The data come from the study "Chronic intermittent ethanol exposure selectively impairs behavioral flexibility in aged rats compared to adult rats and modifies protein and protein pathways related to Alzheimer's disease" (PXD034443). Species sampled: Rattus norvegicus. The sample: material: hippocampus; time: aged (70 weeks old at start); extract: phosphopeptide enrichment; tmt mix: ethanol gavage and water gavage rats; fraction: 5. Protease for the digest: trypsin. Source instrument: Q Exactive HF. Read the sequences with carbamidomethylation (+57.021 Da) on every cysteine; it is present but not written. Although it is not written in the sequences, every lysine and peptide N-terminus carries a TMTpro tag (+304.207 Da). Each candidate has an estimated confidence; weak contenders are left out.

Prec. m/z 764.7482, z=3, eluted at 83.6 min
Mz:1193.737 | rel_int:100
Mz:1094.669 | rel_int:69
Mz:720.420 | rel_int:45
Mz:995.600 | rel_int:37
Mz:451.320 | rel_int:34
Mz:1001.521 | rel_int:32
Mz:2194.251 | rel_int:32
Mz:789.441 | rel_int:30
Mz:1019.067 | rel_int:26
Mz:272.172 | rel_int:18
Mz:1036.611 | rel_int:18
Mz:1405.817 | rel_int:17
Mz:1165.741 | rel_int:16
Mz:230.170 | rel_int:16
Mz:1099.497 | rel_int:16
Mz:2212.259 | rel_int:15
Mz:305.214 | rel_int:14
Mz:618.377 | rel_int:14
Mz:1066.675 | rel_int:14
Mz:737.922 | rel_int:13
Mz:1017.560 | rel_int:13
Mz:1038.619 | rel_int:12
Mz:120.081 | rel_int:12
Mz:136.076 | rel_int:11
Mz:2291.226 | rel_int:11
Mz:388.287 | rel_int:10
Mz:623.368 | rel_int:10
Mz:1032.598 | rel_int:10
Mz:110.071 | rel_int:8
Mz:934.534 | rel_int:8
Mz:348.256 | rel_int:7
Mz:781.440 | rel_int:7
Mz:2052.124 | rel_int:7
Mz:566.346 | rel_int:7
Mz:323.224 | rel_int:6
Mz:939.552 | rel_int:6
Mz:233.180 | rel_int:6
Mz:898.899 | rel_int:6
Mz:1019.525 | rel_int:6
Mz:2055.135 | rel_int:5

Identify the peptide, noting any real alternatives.
EKEVVPDS[Phospho]PGDK 99%

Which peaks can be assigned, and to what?
- 305.214: cleaved tag
- 451.320: y1
- 566.346: y2
- 623.368: y3
- 720.420: y4
- 737.922: b8-H3PO4^2
- 789.441: y5-H3PO4
- 995.600: b3
- 1001.521: y7-H3PO4
- 1066.675: a4
- 1094.669: b4
- 1099.497: y7
- 1165.741: a5
- 1193.737: b5
- 1405.817: b7

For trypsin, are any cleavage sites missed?
Missed cleavage count: 1; located after K2.

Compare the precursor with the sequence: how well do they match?
Expected m/z 764.7483; deviation -0.2 ppm.

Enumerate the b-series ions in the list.
b3, b4, b5 and b7.